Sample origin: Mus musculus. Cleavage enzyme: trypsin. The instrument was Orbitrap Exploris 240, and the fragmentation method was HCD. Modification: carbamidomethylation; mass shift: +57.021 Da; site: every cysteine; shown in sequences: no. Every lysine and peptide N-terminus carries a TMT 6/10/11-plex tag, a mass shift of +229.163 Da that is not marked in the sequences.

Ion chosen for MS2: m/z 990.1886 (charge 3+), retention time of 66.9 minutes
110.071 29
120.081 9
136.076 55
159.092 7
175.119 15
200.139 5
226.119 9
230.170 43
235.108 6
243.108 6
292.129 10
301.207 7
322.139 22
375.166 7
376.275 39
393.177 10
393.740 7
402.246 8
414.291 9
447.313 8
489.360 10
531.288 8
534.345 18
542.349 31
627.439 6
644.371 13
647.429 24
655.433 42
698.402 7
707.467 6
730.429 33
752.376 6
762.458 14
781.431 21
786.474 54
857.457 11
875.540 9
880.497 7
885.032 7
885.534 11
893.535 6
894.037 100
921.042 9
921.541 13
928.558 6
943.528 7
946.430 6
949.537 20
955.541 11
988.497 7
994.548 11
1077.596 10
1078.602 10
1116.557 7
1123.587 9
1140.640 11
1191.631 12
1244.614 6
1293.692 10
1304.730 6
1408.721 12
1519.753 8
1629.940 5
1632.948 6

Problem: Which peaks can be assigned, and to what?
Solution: [(110.071, "immonium H"), (136.076, "immonium Y"), (175.119, "y1"), (230.170, "cleaved tag"), (243.108, "QN internal"), (292.129, "YQ internal"), (301.207, "b1"), (402.246, "y3"), (414.291, "b2"), (531.288, "y4"), (542.349, "b3"), (627.439, "a4"), (644.371, "y5"), (655.433, "b4"), (781.431, "y6"), (786.474, "b5"), (880.497, "y7"), (921.541, "a6"), (949.537, "b6"), (994.548, "y8"), (1077.596, "b7"), (1078.602, "b7+i"), (1123.587, "y9"), (1191.631, "b8"), (1293.692, "y11"), (1304.730, "b9"), (1408.721, "y12"), (1519.753, "y13-17")]

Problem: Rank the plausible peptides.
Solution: AIQIMYQNLQQDGLENVHLEQVR (prob. 99%)

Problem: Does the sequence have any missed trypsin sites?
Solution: Count: 0.